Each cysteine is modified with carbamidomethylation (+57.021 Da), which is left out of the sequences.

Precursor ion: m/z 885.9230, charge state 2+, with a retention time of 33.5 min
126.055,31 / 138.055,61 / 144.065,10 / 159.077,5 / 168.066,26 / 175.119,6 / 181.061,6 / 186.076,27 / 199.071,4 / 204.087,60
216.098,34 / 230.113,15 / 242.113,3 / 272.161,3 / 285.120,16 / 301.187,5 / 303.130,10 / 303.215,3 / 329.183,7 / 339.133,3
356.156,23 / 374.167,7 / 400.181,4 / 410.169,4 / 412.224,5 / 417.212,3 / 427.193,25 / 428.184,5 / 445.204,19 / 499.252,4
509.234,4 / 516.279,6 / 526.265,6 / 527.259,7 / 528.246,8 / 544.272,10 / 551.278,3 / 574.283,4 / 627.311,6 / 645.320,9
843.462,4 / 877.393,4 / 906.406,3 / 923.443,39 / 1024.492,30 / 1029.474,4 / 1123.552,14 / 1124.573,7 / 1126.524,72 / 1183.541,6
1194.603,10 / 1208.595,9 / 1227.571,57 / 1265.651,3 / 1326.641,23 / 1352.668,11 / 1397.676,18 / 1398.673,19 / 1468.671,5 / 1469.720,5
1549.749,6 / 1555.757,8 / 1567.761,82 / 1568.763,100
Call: SQSAAVTPSSTTSSTR + O-linked sugar of composition HexNAc1 (+203.079 Da) (site open)
Confidence: 90%
Competing matches: none found
Peak assignments: 175.119: y1, 551.278: y5, 923.443: y9, 1024.492: y10, 1123.552: y11, 1194.603: y12, 1352.668: y14, 216.098: b2, 303.130: b3, 374.167: b4, 445.204: b5, 544.272: b6, 645.320: b7, 199.071: b2-NH3, 285.120: b3-H2O, 356.156: b4-H2O, 427.193: b5-H2O, 526.265: b6-H2O, 627.311: b7-H2O, 417.212: a5, 516.279: a6, 138.055: HexNAc fragment, 144.065: HexNAc fragment, 168.066: HexNAc-2H2O, 186.076: HexNAc-H2O, 204.087: HexNAc, 1567.761: Y0, 159.077: int(SA), 230.113: int(SAA), 272.161: int(AVT), 329.183: int(SAAV), 1568.763: Y0 M+1

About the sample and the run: Species in the dataset: Homo sapiens and Mus musculus. The protein sample was treated with trypsin for digestion. The experiment used Q Exactive as its mass spectrometer.